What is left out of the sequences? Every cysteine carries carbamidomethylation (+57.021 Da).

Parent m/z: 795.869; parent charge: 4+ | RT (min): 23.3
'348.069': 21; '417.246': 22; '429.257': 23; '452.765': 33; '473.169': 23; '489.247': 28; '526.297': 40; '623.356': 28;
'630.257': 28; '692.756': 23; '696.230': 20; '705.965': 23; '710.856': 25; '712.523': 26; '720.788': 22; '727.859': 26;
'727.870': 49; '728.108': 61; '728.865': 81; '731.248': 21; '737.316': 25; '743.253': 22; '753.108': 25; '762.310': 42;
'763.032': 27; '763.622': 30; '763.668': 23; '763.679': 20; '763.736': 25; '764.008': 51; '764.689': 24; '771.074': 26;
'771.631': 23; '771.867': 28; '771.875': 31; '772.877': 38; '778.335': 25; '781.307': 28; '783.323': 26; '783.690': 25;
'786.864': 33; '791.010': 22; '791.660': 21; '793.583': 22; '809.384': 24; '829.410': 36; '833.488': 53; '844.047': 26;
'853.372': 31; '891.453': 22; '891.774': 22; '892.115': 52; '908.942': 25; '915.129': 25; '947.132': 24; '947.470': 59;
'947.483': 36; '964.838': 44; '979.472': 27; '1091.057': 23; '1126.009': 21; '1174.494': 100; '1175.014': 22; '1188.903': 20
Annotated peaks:
y5	526.297
y6 +P	623.356
y8 +PL	833.488
y8²⁺	417.246
y9²⁺ +A	452.765
y28³⁺	947.132
b7	696.230
b23²⁺	1174.494
b23³⁺	783.323
b25³⁺ +PL	853.372
y21-NH3²⁺	1091.057
y28³⁺ iso1	947.470
Sequence: SSS[+79.9663]PAGETEGDREPQARPGEGTAPLPPPGQK, less likely, 35%; SS[+79.9663]SPAGETEGDREPQARPGEGTAPLPPPGQK, less likely, 10%; S[+79.9663]SSPAGETEGDREPQARPGEGTAPLPPPGQK, less likely, 10%
These differ only in where the modification sits.
Observed mass: 3179.447 Da

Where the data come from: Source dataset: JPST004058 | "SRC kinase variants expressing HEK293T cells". The sample comes from Homo sapiens. The proteins had been digested by trypsin.